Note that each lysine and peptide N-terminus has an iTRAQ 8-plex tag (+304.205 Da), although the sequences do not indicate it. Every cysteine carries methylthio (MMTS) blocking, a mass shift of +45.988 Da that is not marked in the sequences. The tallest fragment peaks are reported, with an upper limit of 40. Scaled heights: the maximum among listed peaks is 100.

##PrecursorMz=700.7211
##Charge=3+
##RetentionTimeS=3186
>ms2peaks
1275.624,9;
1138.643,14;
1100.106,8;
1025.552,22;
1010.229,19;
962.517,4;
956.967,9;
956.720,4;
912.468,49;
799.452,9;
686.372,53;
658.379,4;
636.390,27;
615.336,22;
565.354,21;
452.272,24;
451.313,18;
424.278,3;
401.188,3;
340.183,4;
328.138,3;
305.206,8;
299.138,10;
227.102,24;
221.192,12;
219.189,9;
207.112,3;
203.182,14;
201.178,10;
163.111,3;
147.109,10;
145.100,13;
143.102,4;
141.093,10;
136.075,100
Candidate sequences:
#1 FYAPELLYYANK - confident
Calculated mass: 2099.1553 Da | Intensity explained: 71% | Backbone bonds with an ion: 10 of 11 | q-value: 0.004 | Organism: Bos taurus | Precursor neutral mass: 2099.141 Da | Peptide ends: one end was not made by the enzyme
Matched peaks: 136.075 -> immonium Y | 227.102 -> internal PE | 340.183 -> internal PEL | 424.278 -> a1 | 451.313 -> y1 | 452.272 -> b1 | 565.354 -> y2 | 615.336 -> b2 | 636.390 -> y3 | 658.379 -> a3 | 686.372 -> b3 | 799.452 -> y4 | 912.468 -> b5 | 962.517 -> y5 | 1025.552 -> b6 | 1138.643 -> b7

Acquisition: Origin (species): Trichinella pseudospiralis. Protein digestion was performed with trypsin. The instrument was Q Exactive.